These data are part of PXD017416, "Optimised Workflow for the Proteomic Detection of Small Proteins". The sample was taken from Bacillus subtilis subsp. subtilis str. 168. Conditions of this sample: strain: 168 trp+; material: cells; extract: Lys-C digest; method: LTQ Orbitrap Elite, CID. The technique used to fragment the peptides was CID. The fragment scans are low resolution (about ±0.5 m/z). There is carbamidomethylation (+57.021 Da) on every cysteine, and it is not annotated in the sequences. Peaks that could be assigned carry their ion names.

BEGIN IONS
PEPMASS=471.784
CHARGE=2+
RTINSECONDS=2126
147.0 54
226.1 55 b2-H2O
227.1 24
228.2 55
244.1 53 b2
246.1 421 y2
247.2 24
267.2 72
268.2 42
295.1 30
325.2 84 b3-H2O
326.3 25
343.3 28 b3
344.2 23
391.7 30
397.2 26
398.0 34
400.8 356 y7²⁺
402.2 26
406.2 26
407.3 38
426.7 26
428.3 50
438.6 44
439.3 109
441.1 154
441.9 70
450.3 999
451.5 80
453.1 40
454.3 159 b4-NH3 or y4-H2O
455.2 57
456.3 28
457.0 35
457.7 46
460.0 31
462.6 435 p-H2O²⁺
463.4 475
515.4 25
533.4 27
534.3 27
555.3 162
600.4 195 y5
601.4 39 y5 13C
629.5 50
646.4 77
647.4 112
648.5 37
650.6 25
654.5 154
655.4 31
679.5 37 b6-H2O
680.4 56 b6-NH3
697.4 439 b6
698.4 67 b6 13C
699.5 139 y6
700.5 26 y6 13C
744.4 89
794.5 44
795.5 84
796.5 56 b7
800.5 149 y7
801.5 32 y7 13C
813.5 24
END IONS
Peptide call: (+43.01)-VTVKPEVK (good, 90%)
Formula: C42H75N11O13 | Matched intensity: 43% | Backbone bonds with an ion: 5 of 7 | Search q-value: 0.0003 | Organism: Bacillus subtilis | Neutral mass: 941.553 Da | Residues the ladder does not order: K4-E6